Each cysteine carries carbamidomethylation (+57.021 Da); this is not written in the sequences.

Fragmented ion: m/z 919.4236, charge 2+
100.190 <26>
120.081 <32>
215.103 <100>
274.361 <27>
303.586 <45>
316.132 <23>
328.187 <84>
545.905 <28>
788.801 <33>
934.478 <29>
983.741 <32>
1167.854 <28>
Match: DVIFFPAMKPDDQNSN
Chance of being right: 60%
Could also be: none of these, probability 40%
Measured neutral mass: 1836.833 Da
Peak annotations:
100.190 <26> = ?
120.081 <32> = Imm-F
215.103 <100> = b2
274.361 <27> = ?
303.586 <45> = ?
316.132 <23> = ?
328.187 <84> = b3
545.905 <28> = ?
788.801 <33> = ?
934.478 <29> = ?
983.741 <32> = ?
1167.854 <28> = ?

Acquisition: This sample is of Anncaliia algerae origin. Sample details: material: purified polar tubes from germinated spores; extract: sequential extract: 2.5% SDS, then 2.5% SDS with 100 mM DTT. Proteins were subjected to digestion with trypsin. How were the spectra acquired? On Q Exactive HF, using HCD.